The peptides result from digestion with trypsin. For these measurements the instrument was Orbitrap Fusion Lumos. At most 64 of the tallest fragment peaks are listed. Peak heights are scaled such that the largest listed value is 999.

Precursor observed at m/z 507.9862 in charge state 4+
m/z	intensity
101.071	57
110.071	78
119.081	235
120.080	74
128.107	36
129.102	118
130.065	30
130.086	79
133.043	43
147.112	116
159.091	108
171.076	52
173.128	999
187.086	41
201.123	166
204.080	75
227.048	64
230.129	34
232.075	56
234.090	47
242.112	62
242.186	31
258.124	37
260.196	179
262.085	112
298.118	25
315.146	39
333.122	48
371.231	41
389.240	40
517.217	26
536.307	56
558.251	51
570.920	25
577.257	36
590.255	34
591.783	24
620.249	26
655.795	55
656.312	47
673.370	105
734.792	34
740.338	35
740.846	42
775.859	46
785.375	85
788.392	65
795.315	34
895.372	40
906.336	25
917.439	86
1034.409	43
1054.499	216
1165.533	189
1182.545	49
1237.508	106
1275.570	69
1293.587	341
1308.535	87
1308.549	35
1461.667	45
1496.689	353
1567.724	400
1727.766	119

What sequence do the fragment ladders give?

With a charge of 4+, the precursor at m/z 507.9862 amounts to 2027.916 Da as a neutral molecule.

For the y series, read from the C-terminus and start from water plus a proton (19.018):
y1 147.112: +128.094 = K
y2 260.196: +113.084 = L/I
y3 389.240: +129.044 = E
y4 536.307: +147.067 = F
y5 673.370: +137.063 = H
y6 788.392: +115.022 = D
y7 917.439: +129.047 = E
y8 1054.499: +137.060 = H
y9 1182.545: +128.046 = Q
y11 1496.689: +314.144 = a gap consistent with Q + W
y12 1567.724: +71.035 = A
y13 1727.766: +160.042 = C(+57.02)
Step from the final y ion to the whole peptide (MH+): 301.16 = unidentified residues

Result: [301.16]C(cam)A[314.144]QHEDHFELK, incomplete where a mass is shown. Any L could be I.

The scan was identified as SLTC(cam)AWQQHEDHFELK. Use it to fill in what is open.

301.16: SLT, 301.164 by calculation
314.144: WQ, 314.138 by calculation
Total: 2027.916 Da calculated, 2027.916 Da from the precursor.

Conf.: 0.99
Fragment annotation: Q immonium = 101.071, H immonium = 110.071, F immonium = 120.080, y1-H2O = 129.102, y1-NH3 = 130.086, C(cam) immonium = 133.043, y1 = 147.112, W immonium = 159.091, a2 = 173.128, b2 = 201.123, int C(cam)A-CO = 204.080, int AW-CO = 230.129, int C(cam)A = 232.075, int TC(cam)-CO = 234.090, y2-H2O = 242.186, int AW = 258.124, y2 = 260.196, int TC(cam) = 262.085, int WQ = 315.146, int TC(cam)A = 333.122, y3-H2O = 371.231, y3 = 389.240, y4 = 536.307, y9²⁺ = 591.783, y5 = 673.370, y11-NH3²⁺ = 740.338, y11-NH3²⁺+i = 740.846, y12-NH3²⁺ = 775.859, y6 = 788.392, y7 = 917.439, y8 = 1054.499, y9-NH3 = 1165.533, y9 = 1182.545, y10-NH3 = 1293.587, y11 = 1496.689, y12 = 1567.724, y13 = 1727.766